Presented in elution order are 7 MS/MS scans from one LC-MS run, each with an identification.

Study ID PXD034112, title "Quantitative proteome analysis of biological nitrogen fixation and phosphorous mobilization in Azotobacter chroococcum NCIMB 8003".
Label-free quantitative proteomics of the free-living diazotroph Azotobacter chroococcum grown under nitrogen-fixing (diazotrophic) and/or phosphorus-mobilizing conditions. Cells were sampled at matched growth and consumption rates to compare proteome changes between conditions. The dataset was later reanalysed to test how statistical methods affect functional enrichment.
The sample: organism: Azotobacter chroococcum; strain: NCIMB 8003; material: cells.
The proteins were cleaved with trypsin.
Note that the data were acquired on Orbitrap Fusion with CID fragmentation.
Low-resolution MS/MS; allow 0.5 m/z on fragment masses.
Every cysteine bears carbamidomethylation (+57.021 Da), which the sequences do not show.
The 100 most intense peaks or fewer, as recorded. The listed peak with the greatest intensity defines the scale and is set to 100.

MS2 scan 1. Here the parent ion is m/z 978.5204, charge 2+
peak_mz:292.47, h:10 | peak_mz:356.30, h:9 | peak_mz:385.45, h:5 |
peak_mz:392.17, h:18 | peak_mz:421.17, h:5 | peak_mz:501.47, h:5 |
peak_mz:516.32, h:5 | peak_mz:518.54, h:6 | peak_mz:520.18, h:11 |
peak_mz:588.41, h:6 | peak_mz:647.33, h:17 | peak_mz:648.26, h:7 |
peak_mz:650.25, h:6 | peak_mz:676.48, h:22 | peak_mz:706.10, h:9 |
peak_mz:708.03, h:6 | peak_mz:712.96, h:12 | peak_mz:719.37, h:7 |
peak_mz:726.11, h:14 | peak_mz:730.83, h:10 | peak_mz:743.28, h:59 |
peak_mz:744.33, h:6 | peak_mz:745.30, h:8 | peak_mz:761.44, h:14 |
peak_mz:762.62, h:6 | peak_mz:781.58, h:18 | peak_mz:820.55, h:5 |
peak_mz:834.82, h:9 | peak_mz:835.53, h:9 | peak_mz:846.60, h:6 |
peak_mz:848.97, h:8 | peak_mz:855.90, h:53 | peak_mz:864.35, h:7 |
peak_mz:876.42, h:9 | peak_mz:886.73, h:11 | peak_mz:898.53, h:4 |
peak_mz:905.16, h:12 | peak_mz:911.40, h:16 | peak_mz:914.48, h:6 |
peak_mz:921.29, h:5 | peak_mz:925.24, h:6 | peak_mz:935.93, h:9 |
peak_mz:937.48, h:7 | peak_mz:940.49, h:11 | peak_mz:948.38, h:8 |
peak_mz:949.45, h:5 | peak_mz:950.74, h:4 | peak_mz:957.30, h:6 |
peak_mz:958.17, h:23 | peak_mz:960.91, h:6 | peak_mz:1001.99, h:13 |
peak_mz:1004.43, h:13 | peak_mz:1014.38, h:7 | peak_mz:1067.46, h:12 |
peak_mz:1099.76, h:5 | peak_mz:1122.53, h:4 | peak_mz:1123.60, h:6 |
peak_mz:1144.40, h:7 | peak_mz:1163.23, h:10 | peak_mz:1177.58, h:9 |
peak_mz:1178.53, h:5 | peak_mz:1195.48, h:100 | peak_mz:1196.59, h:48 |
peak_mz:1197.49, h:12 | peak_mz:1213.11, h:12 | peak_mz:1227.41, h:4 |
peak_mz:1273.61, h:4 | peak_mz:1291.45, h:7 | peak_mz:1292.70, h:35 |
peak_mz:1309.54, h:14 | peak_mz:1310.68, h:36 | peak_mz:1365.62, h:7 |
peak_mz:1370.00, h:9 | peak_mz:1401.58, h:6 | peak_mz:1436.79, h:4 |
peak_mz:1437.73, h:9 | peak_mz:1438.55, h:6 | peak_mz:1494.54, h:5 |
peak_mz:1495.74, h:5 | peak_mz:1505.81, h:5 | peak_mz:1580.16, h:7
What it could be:
1. VKQYKNPYTNETIETK	99%
Precursor error: +13.4 ppm | Explained intensity: 40% | Neutral mass: 1955.026 Da
Peaks accounted for: 356.30 [b3+]; 647.33 [b5+]; 648.26 [b5+ M+1]; 719.37 [y12++]; 743.28 [b6-H2O+]; 761.44 [b6+]; 762.62 [b6+ M+1]; 855.90 [y14-H2O++]; 1004.43 [b8-NH3+]; 1122.53 [b9+]; 1177.58 [y10-H2O+]; 1195.48 [y10+]; 1196.59 [y10+ M+1]; 1291.45 [y11-H2O+]; 1309.54 [y11+]; 1365.62 [b11+]; 1437.73 [y12+]; 1438.55 [y12+ M+1]

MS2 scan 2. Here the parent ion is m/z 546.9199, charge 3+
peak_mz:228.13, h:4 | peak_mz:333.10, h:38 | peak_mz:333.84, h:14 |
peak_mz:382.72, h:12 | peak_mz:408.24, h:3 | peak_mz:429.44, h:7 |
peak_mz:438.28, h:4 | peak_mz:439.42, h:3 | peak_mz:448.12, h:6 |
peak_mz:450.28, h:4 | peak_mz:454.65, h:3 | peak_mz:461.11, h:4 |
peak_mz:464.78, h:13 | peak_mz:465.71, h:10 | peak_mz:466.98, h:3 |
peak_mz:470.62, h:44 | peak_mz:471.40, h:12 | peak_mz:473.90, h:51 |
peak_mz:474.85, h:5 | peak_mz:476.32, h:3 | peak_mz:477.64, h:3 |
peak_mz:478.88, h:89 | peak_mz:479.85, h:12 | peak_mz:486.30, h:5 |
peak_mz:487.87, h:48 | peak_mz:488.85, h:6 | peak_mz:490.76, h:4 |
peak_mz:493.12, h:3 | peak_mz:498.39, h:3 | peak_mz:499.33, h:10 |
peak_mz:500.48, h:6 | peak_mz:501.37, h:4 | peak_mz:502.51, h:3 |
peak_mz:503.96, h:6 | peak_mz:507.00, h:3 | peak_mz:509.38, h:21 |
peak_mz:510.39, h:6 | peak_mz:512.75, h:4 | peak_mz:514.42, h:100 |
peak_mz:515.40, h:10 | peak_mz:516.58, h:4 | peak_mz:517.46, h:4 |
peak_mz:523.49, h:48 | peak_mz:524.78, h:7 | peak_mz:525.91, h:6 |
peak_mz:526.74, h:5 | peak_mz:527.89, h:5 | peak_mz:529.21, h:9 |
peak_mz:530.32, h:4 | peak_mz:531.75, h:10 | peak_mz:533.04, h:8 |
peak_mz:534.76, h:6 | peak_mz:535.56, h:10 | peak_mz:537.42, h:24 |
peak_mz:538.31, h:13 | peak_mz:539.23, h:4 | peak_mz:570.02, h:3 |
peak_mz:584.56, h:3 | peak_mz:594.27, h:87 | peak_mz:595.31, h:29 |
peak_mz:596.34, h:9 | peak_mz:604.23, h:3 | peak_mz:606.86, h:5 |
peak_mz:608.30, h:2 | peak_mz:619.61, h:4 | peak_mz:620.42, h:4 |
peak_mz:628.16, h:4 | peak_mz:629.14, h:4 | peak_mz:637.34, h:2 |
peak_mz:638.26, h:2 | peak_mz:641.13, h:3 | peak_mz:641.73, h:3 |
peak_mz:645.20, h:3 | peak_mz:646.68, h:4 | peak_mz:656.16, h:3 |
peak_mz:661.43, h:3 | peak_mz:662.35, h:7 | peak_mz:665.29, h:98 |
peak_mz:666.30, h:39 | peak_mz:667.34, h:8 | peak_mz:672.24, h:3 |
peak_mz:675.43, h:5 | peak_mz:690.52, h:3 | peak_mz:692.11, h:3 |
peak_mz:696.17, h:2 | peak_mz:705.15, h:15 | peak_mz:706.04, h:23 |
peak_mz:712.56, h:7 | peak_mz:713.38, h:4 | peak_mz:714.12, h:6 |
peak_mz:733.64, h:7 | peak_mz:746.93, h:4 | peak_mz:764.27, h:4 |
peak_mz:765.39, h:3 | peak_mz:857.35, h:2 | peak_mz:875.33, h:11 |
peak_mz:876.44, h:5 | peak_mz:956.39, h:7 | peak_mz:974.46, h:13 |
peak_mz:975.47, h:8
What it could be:
1. GGTPHFDYVAGECTK	99%
Precursor error: +14.3 ppm | Explained intensity: 50% | Neutral mass: 1637.738 Da
Peaks accounted for: 333.10 [y6++]; 382.72 [y7++]; 408.24 [y3+]; 450.28 [b5+]; 478.88 [b9-H2O++]; 487.87 [b9++]; 514.42 [b10-H2O++]; 523.49 [b10++]; 594.27 [y5+]; 665.29 [y6+]; 666.30 [y6+ M+1]; 764.27 [y7+]; 875.33 [b8+]; 876.44 [b8+ M+1]; 974.46 [b9+]; 975.47 [b9+ M+1]

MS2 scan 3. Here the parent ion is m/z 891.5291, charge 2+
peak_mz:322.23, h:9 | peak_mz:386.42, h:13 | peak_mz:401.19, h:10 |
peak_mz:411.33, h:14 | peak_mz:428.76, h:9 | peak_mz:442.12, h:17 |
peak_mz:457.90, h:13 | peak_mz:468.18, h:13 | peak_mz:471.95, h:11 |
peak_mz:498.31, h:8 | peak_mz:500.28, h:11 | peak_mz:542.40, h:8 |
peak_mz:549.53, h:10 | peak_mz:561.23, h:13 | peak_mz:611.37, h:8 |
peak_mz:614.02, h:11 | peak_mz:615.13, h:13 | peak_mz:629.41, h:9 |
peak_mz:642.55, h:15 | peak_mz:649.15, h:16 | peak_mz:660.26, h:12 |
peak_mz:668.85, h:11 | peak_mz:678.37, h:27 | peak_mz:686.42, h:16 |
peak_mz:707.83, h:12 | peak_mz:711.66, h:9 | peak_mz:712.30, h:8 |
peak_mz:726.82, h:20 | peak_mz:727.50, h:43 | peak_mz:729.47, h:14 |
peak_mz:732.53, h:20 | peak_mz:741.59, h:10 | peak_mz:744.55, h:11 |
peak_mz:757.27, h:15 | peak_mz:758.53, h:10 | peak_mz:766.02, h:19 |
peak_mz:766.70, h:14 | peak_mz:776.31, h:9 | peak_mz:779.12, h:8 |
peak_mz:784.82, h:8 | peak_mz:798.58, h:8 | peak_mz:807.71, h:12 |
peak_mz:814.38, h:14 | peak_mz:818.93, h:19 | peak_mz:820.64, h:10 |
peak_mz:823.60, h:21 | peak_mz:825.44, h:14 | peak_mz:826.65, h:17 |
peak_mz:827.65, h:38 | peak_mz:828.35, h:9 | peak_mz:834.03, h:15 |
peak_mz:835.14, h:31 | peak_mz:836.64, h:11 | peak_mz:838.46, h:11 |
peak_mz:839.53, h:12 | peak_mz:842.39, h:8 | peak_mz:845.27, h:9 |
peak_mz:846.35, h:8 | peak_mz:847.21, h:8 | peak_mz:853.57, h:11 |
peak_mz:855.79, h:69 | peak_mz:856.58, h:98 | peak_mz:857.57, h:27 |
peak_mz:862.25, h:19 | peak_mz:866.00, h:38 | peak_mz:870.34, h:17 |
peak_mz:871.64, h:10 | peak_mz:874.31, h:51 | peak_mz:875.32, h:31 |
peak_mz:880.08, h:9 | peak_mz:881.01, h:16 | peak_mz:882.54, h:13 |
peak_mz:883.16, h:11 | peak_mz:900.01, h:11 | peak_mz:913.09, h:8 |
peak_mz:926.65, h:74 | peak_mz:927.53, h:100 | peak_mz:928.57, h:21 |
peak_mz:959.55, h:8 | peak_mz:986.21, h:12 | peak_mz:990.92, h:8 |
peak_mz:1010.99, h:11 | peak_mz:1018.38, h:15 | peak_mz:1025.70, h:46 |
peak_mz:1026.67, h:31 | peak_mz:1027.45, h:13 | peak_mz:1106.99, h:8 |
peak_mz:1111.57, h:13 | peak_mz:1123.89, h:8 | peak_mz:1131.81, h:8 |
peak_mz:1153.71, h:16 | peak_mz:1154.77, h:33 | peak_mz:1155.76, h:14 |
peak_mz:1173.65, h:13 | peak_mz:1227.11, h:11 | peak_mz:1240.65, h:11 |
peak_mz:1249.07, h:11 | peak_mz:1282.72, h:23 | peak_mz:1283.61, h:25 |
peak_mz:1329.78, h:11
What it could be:
1. LTDAVEKVAPGVIWRK	99%
Precursor error: +13.3 ppm | Explained intensity: 34% | Neutral mass: 1781.044 Da
Peaks accounted for: 401.19 [b4+]; 500.28 [b5+]; 611.37 [b6-H2O+]; 629.41 [b6+]; 729.47 [a7+]; 758.53 [y6+]; 835.14 [y15++]; 839.53 [b8-NH3+]; 855.79 [y7+]; 856.58 [b8+]; 857.57 [b8+ M+1]; 882.54 [prec-H2O++]; 926.65 [y8+]; 927.53 [b9+]; 928.57 [b9+ M+1]; 1025.70 [y9+]; 1026.67 [y9+ M+1]; 1153.71 [y10+]

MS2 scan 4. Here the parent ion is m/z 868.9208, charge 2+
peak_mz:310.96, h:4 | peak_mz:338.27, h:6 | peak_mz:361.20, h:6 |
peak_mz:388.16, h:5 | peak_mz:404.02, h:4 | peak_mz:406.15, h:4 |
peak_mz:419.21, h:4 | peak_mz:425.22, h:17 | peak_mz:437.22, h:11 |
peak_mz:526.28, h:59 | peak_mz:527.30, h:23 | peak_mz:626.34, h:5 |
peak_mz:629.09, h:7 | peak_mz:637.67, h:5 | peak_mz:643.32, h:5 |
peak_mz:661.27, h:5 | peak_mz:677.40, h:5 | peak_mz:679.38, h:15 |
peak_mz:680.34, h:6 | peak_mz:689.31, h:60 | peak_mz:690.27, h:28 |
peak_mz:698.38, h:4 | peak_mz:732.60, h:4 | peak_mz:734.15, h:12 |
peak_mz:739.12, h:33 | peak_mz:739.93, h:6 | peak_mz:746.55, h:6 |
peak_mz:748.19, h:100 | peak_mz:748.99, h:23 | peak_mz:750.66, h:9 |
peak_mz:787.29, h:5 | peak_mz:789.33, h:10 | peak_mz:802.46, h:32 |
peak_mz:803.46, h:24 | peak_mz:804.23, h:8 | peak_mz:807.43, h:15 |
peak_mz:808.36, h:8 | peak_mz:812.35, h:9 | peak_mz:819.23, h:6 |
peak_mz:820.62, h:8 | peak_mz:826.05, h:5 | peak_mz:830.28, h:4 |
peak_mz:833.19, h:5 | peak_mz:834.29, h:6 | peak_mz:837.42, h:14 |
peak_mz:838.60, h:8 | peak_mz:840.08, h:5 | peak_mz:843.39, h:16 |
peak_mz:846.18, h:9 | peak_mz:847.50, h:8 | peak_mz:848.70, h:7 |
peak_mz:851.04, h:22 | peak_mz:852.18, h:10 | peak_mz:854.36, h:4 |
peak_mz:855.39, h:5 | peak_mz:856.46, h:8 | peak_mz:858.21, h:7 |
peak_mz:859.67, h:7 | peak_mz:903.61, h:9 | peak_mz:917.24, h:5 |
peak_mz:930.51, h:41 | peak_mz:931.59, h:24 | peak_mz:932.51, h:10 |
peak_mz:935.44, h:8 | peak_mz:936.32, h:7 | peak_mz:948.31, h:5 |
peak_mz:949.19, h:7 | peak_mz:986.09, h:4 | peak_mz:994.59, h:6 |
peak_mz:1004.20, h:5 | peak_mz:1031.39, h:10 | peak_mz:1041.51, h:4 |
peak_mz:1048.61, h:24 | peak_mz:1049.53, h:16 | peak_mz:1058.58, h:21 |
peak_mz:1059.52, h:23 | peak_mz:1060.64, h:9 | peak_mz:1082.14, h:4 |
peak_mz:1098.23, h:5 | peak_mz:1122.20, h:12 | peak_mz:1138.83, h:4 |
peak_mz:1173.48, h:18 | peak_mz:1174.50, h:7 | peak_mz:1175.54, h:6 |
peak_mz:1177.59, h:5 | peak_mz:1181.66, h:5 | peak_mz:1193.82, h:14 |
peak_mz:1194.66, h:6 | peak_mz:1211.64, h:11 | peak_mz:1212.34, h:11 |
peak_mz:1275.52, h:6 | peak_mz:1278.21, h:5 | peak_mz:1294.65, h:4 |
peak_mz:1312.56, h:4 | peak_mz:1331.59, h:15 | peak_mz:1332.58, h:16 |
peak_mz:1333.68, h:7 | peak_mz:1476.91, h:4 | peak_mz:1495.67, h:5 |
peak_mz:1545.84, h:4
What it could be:
1. IEYGTDQGALYTSYR	99%
Precursor error: +12.5 ppm | Explained intensity: 58% | Neutral mass: 1735.827 Da
Peaks accounted for: 338.27 [y2+]; 388.16 [b3-H2O+]; 406.15 [b3+]; 425.22 [y3+]; 437.22 [y7++]; 526.28 [y4+]; 527.30 [y4+ M+1]; 661.27 [b6-H2O+]; 679.38 [b6+]; 680.34 [b6+ M+1]; 689.31 [y5+]; 690.27 [y5+ M+1]; 739.12 [y13-H2O++]; 748.19 [y13++]; 789.33 [b7-H2O+]; 802.46 [y6+]; 807.43 [b7+]; 808.36 [b7+ M+1]; 812.35 [y14++]; 855.39 [y7-H2O+]; 856.46 [y7-NH3+]; 930.51 [y8+]; 931.59 [y8+ M+1]; 935.44 [b9+]; 1041.51 [y9-NH3+]; 1048.61 [b10+]; 1049.53 [b10+ M+1]; 1058.58 [y9+]; 1173.48 [y10+]; 1174.50 [y10+ M+1]; 1211.64 [b11+]; 1294.65 [b12-H2O+]; 1312.56 [b12+]; 1331.59 [y12+]; 1332.58 [y12+ M+1]

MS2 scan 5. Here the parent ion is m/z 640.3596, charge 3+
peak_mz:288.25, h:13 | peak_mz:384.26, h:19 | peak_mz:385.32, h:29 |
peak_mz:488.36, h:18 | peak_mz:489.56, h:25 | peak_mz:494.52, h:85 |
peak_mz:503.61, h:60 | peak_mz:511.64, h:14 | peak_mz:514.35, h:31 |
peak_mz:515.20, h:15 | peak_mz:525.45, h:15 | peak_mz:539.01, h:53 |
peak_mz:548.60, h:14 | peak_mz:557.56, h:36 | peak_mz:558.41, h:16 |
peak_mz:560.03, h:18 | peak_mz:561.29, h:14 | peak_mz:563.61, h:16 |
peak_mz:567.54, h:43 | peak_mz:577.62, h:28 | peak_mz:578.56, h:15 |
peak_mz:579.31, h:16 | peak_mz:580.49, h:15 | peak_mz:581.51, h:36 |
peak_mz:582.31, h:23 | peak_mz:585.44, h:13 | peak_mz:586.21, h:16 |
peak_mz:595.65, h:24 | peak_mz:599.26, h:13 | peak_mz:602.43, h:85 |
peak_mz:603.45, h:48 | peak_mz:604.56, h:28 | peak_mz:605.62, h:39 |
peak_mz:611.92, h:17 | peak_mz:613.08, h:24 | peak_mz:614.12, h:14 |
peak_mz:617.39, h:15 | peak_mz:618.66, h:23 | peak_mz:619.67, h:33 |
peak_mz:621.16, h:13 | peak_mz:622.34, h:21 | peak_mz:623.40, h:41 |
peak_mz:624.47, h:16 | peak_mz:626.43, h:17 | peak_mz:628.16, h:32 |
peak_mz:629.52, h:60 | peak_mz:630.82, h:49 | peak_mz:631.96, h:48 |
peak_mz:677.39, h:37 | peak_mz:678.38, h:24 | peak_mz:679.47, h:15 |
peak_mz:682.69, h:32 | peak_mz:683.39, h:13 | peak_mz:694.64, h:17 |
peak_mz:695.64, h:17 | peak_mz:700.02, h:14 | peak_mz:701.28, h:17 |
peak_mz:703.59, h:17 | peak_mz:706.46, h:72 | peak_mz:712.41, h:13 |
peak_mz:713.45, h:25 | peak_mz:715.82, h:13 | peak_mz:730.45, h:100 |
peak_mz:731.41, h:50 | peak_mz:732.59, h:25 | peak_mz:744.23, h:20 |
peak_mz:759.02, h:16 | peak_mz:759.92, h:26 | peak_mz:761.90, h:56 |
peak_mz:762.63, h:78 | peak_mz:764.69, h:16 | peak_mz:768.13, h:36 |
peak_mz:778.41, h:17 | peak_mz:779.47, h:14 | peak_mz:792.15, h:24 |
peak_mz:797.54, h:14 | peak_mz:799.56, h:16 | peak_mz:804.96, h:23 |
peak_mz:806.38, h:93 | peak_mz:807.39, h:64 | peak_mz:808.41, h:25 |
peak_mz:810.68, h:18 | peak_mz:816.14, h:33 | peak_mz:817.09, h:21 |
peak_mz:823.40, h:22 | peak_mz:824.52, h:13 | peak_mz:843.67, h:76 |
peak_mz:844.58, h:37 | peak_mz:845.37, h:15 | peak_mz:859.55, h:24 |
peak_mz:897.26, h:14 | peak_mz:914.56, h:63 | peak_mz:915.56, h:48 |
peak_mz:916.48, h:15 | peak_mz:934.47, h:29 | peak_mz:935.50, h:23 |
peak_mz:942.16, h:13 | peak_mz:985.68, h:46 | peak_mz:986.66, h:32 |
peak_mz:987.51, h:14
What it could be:
1. RLDEYEKAALQNSILR	99%
Precursor error: +15.5 ppm | Explained intensity: 35% | Neutral mass: 1918.057 Da
Peaks accounted for: 288.25 [y2+]; 385.32 [b3+]; 488.36 [y4+]; 503.61 [b8++]; 514.35 [b4+]; 515.20 [b4+ M+1]; 539.01 [b9++]; 557.56 [y10++]; 595.65 [b10++]; 602.43 [y5+]; 677.39 [b5+]; 703.59 [y12++]; 713.45 [y6-NH3+]; 730.45 [y6+]; 731.41 [y6+ M+1]; 759.92 [b13++]; 768.13 [y13++]; 806.38 [b6+]; 843.67 [y7+]; 844.58 [y7+ M+1]; 914.56 [y8+]; 934.47 [b7+]; 985.68 [y9+]; 986.66 [y9+ M+1]

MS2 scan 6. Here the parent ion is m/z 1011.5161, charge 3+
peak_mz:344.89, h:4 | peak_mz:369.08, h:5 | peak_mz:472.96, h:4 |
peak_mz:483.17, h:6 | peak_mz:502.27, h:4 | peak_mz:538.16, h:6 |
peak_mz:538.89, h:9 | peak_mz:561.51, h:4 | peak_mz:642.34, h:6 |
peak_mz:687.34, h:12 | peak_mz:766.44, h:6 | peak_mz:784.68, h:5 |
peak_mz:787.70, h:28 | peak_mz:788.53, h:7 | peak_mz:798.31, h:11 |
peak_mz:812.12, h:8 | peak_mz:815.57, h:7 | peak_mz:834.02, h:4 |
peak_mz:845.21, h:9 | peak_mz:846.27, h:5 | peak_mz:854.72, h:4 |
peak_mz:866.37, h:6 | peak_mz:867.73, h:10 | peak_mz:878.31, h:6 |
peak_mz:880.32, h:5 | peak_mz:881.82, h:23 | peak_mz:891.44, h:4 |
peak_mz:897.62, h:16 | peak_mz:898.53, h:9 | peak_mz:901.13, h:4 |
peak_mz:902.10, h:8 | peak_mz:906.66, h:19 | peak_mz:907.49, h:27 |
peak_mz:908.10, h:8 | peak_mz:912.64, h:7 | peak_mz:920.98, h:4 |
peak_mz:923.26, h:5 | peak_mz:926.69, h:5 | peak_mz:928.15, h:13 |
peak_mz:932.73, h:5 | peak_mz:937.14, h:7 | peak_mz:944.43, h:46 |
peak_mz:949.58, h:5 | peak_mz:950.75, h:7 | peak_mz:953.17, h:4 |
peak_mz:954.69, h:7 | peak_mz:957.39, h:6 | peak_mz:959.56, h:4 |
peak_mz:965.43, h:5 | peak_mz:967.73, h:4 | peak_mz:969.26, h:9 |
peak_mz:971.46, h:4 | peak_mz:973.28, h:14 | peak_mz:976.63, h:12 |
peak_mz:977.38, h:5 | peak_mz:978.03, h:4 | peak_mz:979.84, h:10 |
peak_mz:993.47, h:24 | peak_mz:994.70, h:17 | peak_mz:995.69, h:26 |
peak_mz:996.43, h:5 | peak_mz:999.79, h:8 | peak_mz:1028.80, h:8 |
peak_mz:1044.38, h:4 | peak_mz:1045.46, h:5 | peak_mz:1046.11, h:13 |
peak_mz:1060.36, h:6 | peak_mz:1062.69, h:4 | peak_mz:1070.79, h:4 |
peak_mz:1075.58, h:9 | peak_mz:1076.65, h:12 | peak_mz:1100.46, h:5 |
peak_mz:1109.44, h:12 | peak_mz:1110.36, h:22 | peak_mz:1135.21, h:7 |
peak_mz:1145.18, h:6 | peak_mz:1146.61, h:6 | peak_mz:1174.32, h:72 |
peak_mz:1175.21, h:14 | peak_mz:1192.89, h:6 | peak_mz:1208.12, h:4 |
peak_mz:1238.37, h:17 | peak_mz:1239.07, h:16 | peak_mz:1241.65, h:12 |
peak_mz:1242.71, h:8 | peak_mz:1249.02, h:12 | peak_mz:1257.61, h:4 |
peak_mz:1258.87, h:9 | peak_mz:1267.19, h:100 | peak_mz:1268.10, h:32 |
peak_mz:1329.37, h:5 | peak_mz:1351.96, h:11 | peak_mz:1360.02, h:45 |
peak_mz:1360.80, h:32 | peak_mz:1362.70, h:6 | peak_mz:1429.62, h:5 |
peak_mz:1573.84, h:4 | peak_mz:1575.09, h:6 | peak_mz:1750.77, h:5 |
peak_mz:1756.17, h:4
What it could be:
1. DAQWGEGAEVSTLDGARVDYPKGWGLVR	99%
Precursor error: +15.7 ppm | Explained intensity: 23% | Neutral mass: 3031.526 Da
Peaks accounted for: 483.17 [b4-H2O+]; 687.34 [y6+ or b6+]; 787.70 [y14++]; 798.31 [b8-NH3+]; 845.21 [y15++ or y24+++]; 912.64 [y8+]; 944.43 [b9+]; 973.28 [y27+++]; 979.84 [b19++]; 995.69 [y18++]; 1075.58 [y9+]; 1109.44 [b21++ or y20++]; 1145.18 [y21++]; 1238.37 [y23++]; 1360.02 [y25++]; 1573.84 [y14+]

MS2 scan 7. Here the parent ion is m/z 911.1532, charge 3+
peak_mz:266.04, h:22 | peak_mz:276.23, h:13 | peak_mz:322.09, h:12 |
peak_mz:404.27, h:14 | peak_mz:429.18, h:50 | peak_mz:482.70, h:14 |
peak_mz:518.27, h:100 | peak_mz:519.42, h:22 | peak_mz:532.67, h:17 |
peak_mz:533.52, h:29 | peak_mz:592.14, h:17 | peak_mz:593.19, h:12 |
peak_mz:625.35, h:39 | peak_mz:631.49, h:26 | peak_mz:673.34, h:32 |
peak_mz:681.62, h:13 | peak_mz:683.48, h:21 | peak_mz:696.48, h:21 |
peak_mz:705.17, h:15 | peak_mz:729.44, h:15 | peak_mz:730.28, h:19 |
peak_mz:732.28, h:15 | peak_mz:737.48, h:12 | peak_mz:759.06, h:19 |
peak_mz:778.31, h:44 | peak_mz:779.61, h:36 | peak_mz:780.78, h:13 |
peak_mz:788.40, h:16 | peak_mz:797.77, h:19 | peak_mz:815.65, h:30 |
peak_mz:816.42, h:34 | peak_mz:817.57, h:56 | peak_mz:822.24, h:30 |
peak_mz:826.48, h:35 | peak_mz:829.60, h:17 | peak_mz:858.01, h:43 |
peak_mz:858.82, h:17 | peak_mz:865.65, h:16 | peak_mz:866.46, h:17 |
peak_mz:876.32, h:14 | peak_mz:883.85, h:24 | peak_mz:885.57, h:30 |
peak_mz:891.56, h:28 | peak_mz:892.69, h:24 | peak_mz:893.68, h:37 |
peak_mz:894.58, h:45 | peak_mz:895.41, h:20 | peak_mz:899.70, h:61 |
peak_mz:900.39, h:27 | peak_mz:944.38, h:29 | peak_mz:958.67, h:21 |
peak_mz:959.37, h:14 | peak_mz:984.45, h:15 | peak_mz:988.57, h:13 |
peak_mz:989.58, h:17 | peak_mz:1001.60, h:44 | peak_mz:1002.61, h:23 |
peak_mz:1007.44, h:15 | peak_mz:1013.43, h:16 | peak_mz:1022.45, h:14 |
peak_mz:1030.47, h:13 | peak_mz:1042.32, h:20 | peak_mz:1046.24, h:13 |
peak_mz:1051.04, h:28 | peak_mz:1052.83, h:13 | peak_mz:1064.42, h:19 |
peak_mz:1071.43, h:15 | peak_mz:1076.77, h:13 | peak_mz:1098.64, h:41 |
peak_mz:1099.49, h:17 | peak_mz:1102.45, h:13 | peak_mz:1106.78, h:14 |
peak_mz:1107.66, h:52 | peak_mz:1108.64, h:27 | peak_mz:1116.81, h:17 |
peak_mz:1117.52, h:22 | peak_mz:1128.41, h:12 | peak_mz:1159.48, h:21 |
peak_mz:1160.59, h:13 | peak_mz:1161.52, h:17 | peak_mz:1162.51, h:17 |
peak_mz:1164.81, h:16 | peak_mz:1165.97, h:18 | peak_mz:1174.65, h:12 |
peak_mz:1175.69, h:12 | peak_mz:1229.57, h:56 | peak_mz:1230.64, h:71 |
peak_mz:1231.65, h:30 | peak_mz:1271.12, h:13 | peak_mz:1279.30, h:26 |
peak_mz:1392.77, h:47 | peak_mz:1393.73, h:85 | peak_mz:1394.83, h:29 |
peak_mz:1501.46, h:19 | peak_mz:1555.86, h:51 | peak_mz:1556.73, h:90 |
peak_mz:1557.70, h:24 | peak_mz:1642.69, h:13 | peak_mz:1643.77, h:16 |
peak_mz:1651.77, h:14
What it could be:
1. LDDAAPHEVLLVLDAGTGQNAINQTR	99%
Precursor error: +16.1 ppm | Explained intensity: 33% | Neutral mass: 2730.438 Da
Peaks accounted for: 276.23 [y2+]; 404.27 [y3+]; 518.27 [y4+]; 519.42 [y4+ M+1]; 631.49 [y5+]; 673.34 [y13++]; 730.28 [y14++]; 779.61 [y15++]; 815.65 [b16++]; 816.42 [y7+]; 885.57 [b18-H2O++]; 894.58 [b18++]; 944.38 [y8+]; 958.67 [b19++]; 984.45 [y9-NH3+]; 1001.60 [y9+]; 1002.61 [y9+ M+1]; 1051.04 [b21++]; 1098.64 [b22-H2O++]; 1102.45 [y10+]; 1107.66 [b22++]; 1159.48 [y11+ or y22++]; 1164.81 [b23++]; 1174.65 [b11+]; 1230.64 [y12+]; 1231.65 [y12+ M+1]; 1279.30 [b25++]